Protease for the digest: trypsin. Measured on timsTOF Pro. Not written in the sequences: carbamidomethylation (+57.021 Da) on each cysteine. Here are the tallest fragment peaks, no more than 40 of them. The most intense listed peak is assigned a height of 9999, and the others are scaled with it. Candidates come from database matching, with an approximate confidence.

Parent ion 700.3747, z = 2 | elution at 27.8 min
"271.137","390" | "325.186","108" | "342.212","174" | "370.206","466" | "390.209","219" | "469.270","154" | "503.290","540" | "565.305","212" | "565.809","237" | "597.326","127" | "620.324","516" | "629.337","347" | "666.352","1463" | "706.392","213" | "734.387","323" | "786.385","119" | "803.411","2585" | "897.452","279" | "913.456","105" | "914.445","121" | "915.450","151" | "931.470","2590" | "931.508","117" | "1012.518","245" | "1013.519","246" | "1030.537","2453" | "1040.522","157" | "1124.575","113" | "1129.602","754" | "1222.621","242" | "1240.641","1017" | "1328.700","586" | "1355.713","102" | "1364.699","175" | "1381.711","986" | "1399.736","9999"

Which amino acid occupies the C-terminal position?
Arginine (R)

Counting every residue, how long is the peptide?
Its length is 12 residues.

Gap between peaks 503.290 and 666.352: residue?
The gap is 163.062, which matches tyrosine (Y), residue mass 163.063.

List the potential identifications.
AAQVVQHYLNTR
Certainty: almost certain

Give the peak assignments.
390.209 = y3, 503.290 = y4, 666.352 = y5, 803.411 = y6, 931.470 = y7, 1030.537 = y8, 1129.602 = y9, 565.305 = y9^2+, 629.337 = y10^2+, 1328.700 = y11, 271.137 = b3, 370.206 = b4, 469.270 = b5, 597.326 = b6, 734.387 = b7, 897.452 = b8, 1124.575 = b10, 786.385 = y6-NH3, 913.456 = y7-H2O, 914.445 = y7-NH3, 1012.518 = y8-H2O, 1013.519 = y8-NH3, 1240.641 = y10-NH3, 620.324 = y10-H2O^2+, 342.212 = a4, 706.392 = a7, 1399.736 = p, 565.809 = y9^2+ M+1

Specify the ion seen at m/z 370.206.
mz=370.206; ion=b4; description=the first 4 residues (AAQV), charge 1+

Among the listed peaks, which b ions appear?
b3, b4, b5, b6, b7, b8 and b10.